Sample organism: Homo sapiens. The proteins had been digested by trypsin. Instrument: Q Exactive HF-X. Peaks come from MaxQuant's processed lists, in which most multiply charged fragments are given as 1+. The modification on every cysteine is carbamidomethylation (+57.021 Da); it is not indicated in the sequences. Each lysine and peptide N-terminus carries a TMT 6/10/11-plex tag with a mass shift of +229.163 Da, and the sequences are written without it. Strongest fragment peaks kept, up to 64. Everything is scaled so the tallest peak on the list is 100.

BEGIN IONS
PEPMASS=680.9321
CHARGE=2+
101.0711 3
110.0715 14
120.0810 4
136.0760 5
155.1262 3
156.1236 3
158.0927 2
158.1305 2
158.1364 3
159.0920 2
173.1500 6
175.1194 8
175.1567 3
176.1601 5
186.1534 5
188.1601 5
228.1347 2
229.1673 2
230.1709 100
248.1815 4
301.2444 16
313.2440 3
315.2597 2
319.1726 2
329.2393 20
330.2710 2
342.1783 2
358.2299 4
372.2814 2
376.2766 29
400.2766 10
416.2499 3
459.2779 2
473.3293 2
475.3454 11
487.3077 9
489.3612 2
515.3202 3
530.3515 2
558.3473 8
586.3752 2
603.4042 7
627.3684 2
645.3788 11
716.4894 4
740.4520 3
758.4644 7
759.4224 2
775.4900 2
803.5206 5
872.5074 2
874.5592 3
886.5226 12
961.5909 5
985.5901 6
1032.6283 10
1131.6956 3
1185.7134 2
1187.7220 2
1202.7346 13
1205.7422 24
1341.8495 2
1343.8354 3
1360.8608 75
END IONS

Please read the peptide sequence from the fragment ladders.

The uncharged mass of the precursor at m/z 680.9321 (2+) is 1359.850 Da.

The y ladder begins at 19.018 (water plus a proton) and is read from the C-terminus:
y1 376.2766: +357.2588 = K(+229.16)
y2 475.3454: +99.0688 = V
y3 603.4042: +128.0588 = Q
y4 716.4894: +113.0852 = L/I
y5 803.5206: +87.0312 = S
y6 874.5592: +71.0386 = A
y7 961.5909: +87.0317 = S
y8 1032.6283: +71.0374 = A
Subtract the last y ion from the whole peptide (MH+): 328.23 = V with the terminal +229.16

b series, N-terminal residue first, counted from a proton (1.007):
b1 329.2393: +328.2320 = V with the terminal +229.16
b2 400.2766: +71.0373 = A
b3 487.3077: +87.0311 = S
b4 558.3473: +71.0396 = A
b5 645.3788: +87.0315 = S
b6 758.4644: +113.0856 = L/I
b7 886.5226: +128.0582 = Q
b8 985.5901: +99.0675 = V
Last b -> MH+ - H2O (whole peptide): 357.26 = K(+229.16)

The matching sequence is VASASLQVK, which has a calculated mass of 1359.849 Da. Telling L from I takes more than these masses.

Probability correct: 99%
Peak labels:
101.0711  imm. Q
230.1709  intact tag
301.2444  a1
329.2393  b1
372.2814  a2
376.2766  y1
400.2766  b2
475.3454  y2
487.3077  b3
530.3515  a4
558.3473  b4
586.3752  y3-NH3
603.4042  y3
627.3684  b5-H2O
645.3788  b5
716.4894  y4
740.4520  b6-H2O
758.4644  b6
803.5206  y5
874.5592  y6
886.5226  b7
961.5909  y7
985.5901  b8
1032.6283  y8
1360.8608  prec